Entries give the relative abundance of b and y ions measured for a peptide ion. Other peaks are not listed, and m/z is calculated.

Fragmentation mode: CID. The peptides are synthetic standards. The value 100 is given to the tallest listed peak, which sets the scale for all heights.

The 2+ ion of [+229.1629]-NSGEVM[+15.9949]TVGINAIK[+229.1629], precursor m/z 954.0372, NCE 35
376.276 | 60 "y1"
489.360 | 20 "y2"
560.397 | 20 "y3"
617.309 | 60 "b4"
674.440 | 40 "y4"
716.378 | 40 "b5"
844.545 | 100 "y6"
1044.661 | 20 "y8"
1063.529 | 40 "b8"
1233.635 | 20 "b10"
1531.799 | 20 "b13"

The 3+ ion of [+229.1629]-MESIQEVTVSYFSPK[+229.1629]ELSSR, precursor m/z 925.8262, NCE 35
349.183 | 5 "y3"
361.211 | 12 "b1"
462.267 | 30 "y4"
474.787 | 8 "y6++"
490.253 | 37 "b2"
523.314 | 29 "y7++"
566.830 | 26 "y8++"
577.285 | 47 "b3"
591.310 | 9 "y5"
640.364 | 24 "y9++"
690.369 | 71 "b4"
721.896 | 30 "y10++"
765.412 | 29 "y11++"
814.946 | 19 "y12++"
818.428 | 85 "b5"
865.470 | 43 "y13++"
915.004 | 11 "y14++"
947.471 | 100 "b6"
948.568 | 37 "y6"
979.525 | 19 "y15++"
1043.555 | 28 "y16++"
1045.620 | 73 "y7"
1046.539 | 94 "b7"
1093.084 | 12 "b15++"
1100.097 | 12 "y17++"
1132.652 | 72 "y8"
1143.613 | 51 "y18++"
1147.587 | 24 "b8"
1157.606 | 34 "b16++"
1208.134 | 19 "y19++"
1214.148 | 10 "b17++"
1246.655 | 13 "b9"
1257.664 | 3 "b18++"
1279.721 | 62 "y9"
1301.180 | 33 "b19++"
1333.687 | 11 "b10"
1442.784 | 29 "y10"
1496.750 | 2 "b11"
1529.816 | 51 "y11"
1628.885 | 11 "y12"
1643.819 | 4 "b12"
1729.932 | 17 "y13"
1730.851 | 15 "b13"
1829.001 | 4 "y14"
1958.043 | 1 "y15"

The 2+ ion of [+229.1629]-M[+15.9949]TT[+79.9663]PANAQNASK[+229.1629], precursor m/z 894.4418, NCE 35
376.276 | 3 "y1"
377.206 | 3 "b1"
463.308 | 3 "y2"
478.253 | 1 "b2"
516.785 | 5 "y8++"
534.345 | 4 "y3"
648.388 | 4 "y4"
655.819 | 1 "y10++"
659.267 | 3 "b3"
706.343 | 1 "y11++"
776.446 | 3 "y5"
827.357 | 13 "b5"
847.484 | 9 "y6"
941.400 | 3 "b6"
961.526 | 7 "y7"
1012.437 | 2 "b7"
1129.616 | 100 "y9"
1140.496 | 2 "b8"
1325.576 | 2 "b10"
1411.678 | 2 "y11"

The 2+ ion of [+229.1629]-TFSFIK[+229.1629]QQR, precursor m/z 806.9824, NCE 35
303.178 | 11 "y2"
331.218 | 12 "b1"
394.751 | 3 "y4++"
431.236 | 5 "y3"
451.293 | 1 "y5++"
478.286 | 22 "b2"
565.318 | 14 "b3"
568.343 | 5 "y7++"
591.868 | 4 "b6++"
641.877 | 7 "y8++"
655.897 | 15 "b7++"
712.387 | 14 "b4"
719.927 | 27 "b8++"
788.494 | 100 "y4"
825.471 | 8 "b5"
901.578 | 23 "y5"
1048.646 | 16 "y6"
1135.678 | 26 "y7"
1182.729 | 11 "b6"
1282.747 | 24 "y8"
1310.787 | 10 "b7"
1438.846 | 19 "b8"

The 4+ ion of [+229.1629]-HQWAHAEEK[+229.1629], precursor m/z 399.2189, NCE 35
184.118 | 13 "b1++"
248.147 | 29 "b2++"
253.163 | 7 "y2++"
281.491 | 11 "y5+++"
297.159 | 19 "b5+++"
305.170 | 3 "y6+++"
317.684 | 3 "y3++"
320.838 | 25 "b6+++"
341.187 | 16 "b3++"
353.203 | 21 "y4++"
363.852 | 98 "b7+++"
367.229 | 100 "b1"
376.276 | 85 "y1"
406.867 | 12 "b8+++"
409.882 | 24 "y8+++"
421.732 | 18 "y5++"
445.235 | 92 "b5++"
457.251 | 24 "y6++"
480.754 | 37 "b6++"
495.288 | 11 "b2"
505.318 | 91 "y2"
545.275 | 16 "b7++"
550.290 | 35 "y7++"
609.796 | 2 "b8++"
614.320 | 11 "y8++"
634.361 | 15 "y3"
681.367 | 3 "b3"
705.398 | 8 "y4"
752.404 | 14 "b4"

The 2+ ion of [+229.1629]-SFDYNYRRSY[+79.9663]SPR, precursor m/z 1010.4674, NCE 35
317.202 | 1 "b1"
359.204 | 2 "y3"
464.271 | 6 "b2"
501.237 | 3 "y7++"
579.298 | 84 "b3"
588.288 | 2 "b7++"
602.233 | 7 "y4"
639.791 | 2 "y9++"
666.338 | 3 "b8++"
689.265 | 19 "y5"
721.322 | 100 "y10++"
742.361 | 4 "b4"
778.836 | 11 "y11++"
845.367 | 9 "y6"
852.370 | 9 "y12++"
856.404 | 10 "b5"
874.885 | 28 "b11++"
923.412 | 59 "b12++"
1001.468 | 84 "y7"
1019.467 | 2 "b6"
1164.531 | 5 "y8"
1175.568 | 13 "b7"
1278.574 | 3 "y9"
1331.669 | 11 "b8"
1441.637 | 36 "y10"
1556.664 | 1 "y11"
1661.731 | 1 "b10"
1748.763 | 8 "b11"
1845.816 | 3 "b12"

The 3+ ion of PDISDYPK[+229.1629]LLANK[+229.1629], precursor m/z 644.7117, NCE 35
213.087 | 7 "b2"
326.171 | 8 "b3"
376.276 | 13 "y1"
413.203 | 4 "b4"
490.319 | 31 "y2"
528.230 | 17 "b5"
561.356 | 67 "y3"
573.306 | 19 "b8++"
621.421 | 100 "y7++"
629.848 | 66 "b9++"
674.440 | 25 "y4"
686.390 | 63 "b10++"
691.293 | 15 "b6"
702.953 | 51 "y8++"
721.908 | 36 "b11++"
760.466 | 22 "y9++"
778.930 | 7 "b12++"
787.524 | 7 "y5"
788.346 | 4 "b7"
803.982 | 43 "y10++"
860.524 | 24 "y11++"
918.038 | 5 "y12++"

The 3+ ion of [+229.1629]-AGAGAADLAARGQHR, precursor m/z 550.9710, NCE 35
175.119 | 6 "y1"
301.207 | 2 "b1"
429.266 | 2 "b3"
454.762 | 100 "y8++"
486.287 | 3 "b4"
497.258 | 6 "y4"
557.324 | 5 "b5"
577.828 | 4 "b11++"
606.338 | 1 "b12++"
611.824 | 2 "y12++"
628.362 | 3 "b6"
647.342 | 2 "y13++"
670.368 | 11 "b13++"
675.853 | 4 "y14++"
738.897 | 54 "b14++"
743.389 | 52 "b7"
856.473 | 1 "b8"

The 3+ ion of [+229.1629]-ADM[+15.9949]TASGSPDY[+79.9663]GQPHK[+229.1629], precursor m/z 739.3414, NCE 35
257.171 | 8 "y2++"
301.207 | 4 "b1"
305.697 | 48 "y3++"
369.727 | 2 "y4++"
376.276 | 32 "y1"
398.237 | 5 "y5++"
416.234 | 19 "b2"
513.335 | 17 "y2"
519.752 | 57 "y6++"
563.270 | 4 "b3"
577.266 | 7 "y7++"
610.387 | 100 "y3"
625.792 | 66 "y8++"
664.317 | 15 "b4"
669.308 | 11 "y9++"
697.819 | 14 "y10++"
776.853 | 6 "y12++"
795.467 | 13 "y5"
822.386 | 13 "b6"
879.408 | 11 "b7"
900.895 | 14 "y14++"
920.874 | 10 "b15++"
958.408 | 3 "y15++"
966.440 | 49 "b8"
1038.497 | 1 "y6"
1153.524 | 3 "y7"
1178.520 | 17 "b10"
1250.577 | 5 "y8"
1421.549 | 2 "b11"
1478.571 | 2 "b12"
1606.629 | 12 "b13"

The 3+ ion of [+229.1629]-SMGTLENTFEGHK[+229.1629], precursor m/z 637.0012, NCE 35
257.171 | 28 "y2++"
285.682 | 16 "y3++"
317.202 | 7 "b1"
350.203 | 10 "y4++"
376.276 | 81 "y1"
423.737 | 25 "y5++"
448.243 | 6 "b2"
474.261 | 20 "y6++"
505.264 | 16 "b3"
513.335 | 45 "y2"
531.282 | 30 "y7++"
570.356 | 100 "y3"
595.804 | 6 "y8++"
606.312 | 23 "b4"
652.346 | 5 "y9++"
699.399 | 66 "y4"
702.870 | 8 "y10++"
719.396 | 23 "b5"
731.380 | 8 "y11++"
767.364 | 45 "b12++"
796.901 | 27 "y12++"
846.467 | 24 "y5"
848.439 | 46 "b6"
947.515 | 6 "y6"
962.481 | 22 "b7"
1061.558 | 5 "y7"
1063.529 | 18 "b8"
1190.600 | 1 "y8"
1210.598 | 8 "b9"
1339.640 | 12 "b10"
1396.662 | 10 "b11"

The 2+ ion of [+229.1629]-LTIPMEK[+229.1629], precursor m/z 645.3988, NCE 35
343.254 | 15 "b1"
376.276 | 13 "y1"
444.302 | 33 "b2"
505.318 | 5 "y2"
557.386 | 42 "b3"
636.359 | 8 "y3"
733.412 | 100 "y4"
785.479 | 2 "b5"
846.496 | 12 "y5"
914.522 | 6 "b6"
947.543 | 20 "y6"

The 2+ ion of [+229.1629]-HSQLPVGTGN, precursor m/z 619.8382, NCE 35
190.082 | 2 "y2"
291.130 | 3 "y3"
348.151 | 17 "y4"
367.229 | 4 "b1"
396.732 | 6 "b5++"
446.266 | 12 "b6++"
447.220 | 3 "y5"
454.261 | 2 "b2"
474.777 | 10 "b7++"
525.301 | 16 "b8++"
544.273 | 84 "y6"
553.811 | 19 "b9++"
582.320 | 14 "b3"
657.357 | 7 "y7"
695.404 | 100 "b4"
785.415 | 1 "y8"
792.457 | 3 "b5"
872.447 | 2 "y9"
891.525 | 46 "b6"
948.546 | 9 "b7"
1049.594 | 1 "b8"

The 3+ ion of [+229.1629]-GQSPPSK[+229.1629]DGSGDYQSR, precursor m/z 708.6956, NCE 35
287.192 | 2 "b1"
390.210 | 2 "y3"
415.250 | 9 "b2"
435.191 | 2 "y8++"
502.282 | 16 "b3"
553.273 | 55 "y4"
570.843 | 8 "b7++"
628.356 | 100 "b8++"
656.867 | 7 "b9++"
668.300 | 3 "y5"
671.333 | 3 "y10++"
696.388 | 8 "b5"
700.383 | 36 "b10++"
714.849 | 1 "y11++"
725.321 | 2 "y6"
728.893 | 1 "b11++"
763.376 | 5 "y12++"
783.420 | 2 "b6"
786.407 | 96 "b12++"
812.353 | 22 "y7"
855.418 | 7 "y14++"
867.939 | 7 "b13++"
869.375 | 59 "y8"
919.448 | 1 "y15++"
931.968 | 10 "b14++"
975.484 | 16 "b15++"
984.402 | 47 "y9"

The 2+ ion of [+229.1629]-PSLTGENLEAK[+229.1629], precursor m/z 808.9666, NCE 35
376.276 | 45 "y1"
414.255 | 46 "b2"
447.313 | 100 "y2"
527.339 | 47 "b3"
545.801 | 2 "y8++"
576.355 | 39 "y3"
628.387 | 51 "b4"
685.408 | 25 "b5"
689.440 | 27 "y4"
803.482 | 3 "y5"
814.451 | 26 "b6"
928.494 | 40 "b7"
932.525 | 19 "y6"
989.547 | 89 "y7"
1041.578 | 36 "b8"
1090.594 | 98 "y8"
1170.620 | 100 "b9"
1203.678 | 22 "y9"
1241.657 | 42 "b10"
1290.710 | 16 "y10"